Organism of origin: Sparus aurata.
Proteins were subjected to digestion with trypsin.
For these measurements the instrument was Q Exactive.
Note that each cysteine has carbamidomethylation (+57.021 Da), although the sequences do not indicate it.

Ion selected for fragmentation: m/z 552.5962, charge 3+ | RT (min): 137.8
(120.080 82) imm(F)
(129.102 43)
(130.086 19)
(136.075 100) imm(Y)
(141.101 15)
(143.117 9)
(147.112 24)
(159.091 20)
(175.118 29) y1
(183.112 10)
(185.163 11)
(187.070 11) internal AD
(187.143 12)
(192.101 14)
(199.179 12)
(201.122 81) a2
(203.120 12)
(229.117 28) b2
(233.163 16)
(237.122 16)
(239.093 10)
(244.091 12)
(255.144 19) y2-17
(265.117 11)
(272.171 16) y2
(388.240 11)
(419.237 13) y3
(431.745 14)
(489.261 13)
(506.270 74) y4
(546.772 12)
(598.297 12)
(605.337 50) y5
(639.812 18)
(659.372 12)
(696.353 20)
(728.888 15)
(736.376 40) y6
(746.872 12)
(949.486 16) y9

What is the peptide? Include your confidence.
DLADEYGGVMVSFPR, 99%

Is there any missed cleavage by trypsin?
None.

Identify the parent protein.
Vigilin (HDLBP, A0A671VJ82), residues 829 to 843.

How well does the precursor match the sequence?
The theoretical m/z is 552.5960, which gives an error of +0.4 ppm.